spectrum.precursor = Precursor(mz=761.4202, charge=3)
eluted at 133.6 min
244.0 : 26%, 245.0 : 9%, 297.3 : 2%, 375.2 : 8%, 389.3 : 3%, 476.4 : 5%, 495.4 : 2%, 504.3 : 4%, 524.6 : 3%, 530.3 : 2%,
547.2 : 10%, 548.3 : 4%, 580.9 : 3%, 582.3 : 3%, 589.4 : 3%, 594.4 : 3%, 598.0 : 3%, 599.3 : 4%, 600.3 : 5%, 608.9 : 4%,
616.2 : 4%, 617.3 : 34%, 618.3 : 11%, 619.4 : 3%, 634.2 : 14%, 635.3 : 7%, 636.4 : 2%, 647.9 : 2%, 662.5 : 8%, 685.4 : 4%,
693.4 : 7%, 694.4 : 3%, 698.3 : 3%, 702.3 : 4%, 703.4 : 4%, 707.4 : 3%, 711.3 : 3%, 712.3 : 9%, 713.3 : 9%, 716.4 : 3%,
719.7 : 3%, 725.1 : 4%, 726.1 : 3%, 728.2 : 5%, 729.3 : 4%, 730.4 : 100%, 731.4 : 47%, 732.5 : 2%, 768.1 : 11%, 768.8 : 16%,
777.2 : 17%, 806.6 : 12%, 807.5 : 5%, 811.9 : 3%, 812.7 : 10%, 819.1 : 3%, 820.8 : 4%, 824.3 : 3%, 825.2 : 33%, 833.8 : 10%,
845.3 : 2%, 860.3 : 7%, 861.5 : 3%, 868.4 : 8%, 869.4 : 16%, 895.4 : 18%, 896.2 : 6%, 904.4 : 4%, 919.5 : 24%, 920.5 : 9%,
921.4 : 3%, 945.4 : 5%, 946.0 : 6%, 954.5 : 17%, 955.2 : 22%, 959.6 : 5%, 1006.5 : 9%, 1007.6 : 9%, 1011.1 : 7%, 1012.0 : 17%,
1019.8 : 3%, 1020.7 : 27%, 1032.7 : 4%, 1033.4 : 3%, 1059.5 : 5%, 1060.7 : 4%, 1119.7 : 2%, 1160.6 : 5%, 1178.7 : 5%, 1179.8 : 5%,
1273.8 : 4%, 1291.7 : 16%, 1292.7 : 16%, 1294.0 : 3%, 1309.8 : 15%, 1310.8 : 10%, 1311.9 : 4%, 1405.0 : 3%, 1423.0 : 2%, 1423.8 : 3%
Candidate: DIFQLLPPTAQVVLLSATMPQ
Reliability: confident
PTMs: none | Precursor mass error: -0.2 ppm | Intensity explained: 43% | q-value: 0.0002 | Taxon: Schizosaccharomyces pombe | Precursor neutral mass: 2281.239 Da | Residues whose order the peaks leave open: D1-Q4, P7-V12, V13-L14, A17-T18, P20-Q21
Annotation:
- b(6), 730.4
- b(6)+i, 731.4
- b(5), 617.3
- b(15)^2, 825.2
- y(2), 244.0
- b(18)^2, 954.5
- b(14)^2, 768.8
- y(6), 634.2
- b(5)+i, 618.3
- y(5), 547.2
- b(6)-18 or b(13)^2, 712.3
- b(12)^2, 662.5
- y(3), 375.2
- b(16)^2, 868.4
- y(6)+i, 635.3
- y(9), 959.6
- b(5)-17, 600.3
- y(6)-18, 616.2
- b(4), 504.3
- y(5)+i, 548.3
- b(5)-18, 599.3

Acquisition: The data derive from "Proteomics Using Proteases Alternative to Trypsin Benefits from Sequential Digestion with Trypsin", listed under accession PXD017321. The sample originates from Schizosaccharomyces pombe OY26. Conditions of this sample: strain: oy26; material: whole cell lysate; extract: in-gel digest with AspN. Cleavage enzyme: Asp-N. Tandem mass spectra were obtained on LTQ Orbitrap Elite by means of CID fragmentation. The fragment scans are low resolution (about ±0.5 m/z).